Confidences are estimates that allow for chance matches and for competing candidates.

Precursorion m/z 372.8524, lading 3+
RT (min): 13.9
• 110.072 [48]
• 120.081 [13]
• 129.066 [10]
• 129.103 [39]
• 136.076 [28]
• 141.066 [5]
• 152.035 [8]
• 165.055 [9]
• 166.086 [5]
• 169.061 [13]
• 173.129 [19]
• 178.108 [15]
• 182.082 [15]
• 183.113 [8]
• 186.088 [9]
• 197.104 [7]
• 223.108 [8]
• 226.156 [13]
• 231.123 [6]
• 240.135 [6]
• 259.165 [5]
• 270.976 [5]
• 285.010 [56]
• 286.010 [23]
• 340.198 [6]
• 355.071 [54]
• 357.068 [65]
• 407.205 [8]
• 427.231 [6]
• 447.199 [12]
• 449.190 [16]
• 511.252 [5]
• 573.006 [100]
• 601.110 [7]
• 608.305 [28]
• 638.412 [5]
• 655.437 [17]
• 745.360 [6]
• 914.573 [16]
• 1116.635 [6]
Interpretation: GQVSHPKNSY
Match probability: 0.99
PTMs: none | Calculated monoisotopic mass: 1115.5360 Da | Bond coverage: 5 of 9 | Source protein: Spermatogenesis-associated serine-rich protein 2 (SPATS2, Q86XZ4) | Taxon: Homo sapiens | Neutral mass: 1115.535 Da
Peak identities: y1 +Y at 182.082 | y4 +KNS at 511.252 | y5 +P at 608.305 | y6 +H at 745.360 | b2 +GQ at 186.088 | b2-17 at 169.061 | internal PKN at 340.198 | internal PKNS at 427.231 | immonium H at 110.072 | immonium Y at 136.076

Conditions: Species of origin: Homo sapiens. Sample conditions: material: lung tumor tissue; clinical group: non-small cell lung carcinoma; extract: MHC class I immunoprecipitation (W6/32), eluted peptides. Digestion enzyme: none used. Instrument = orbitrap.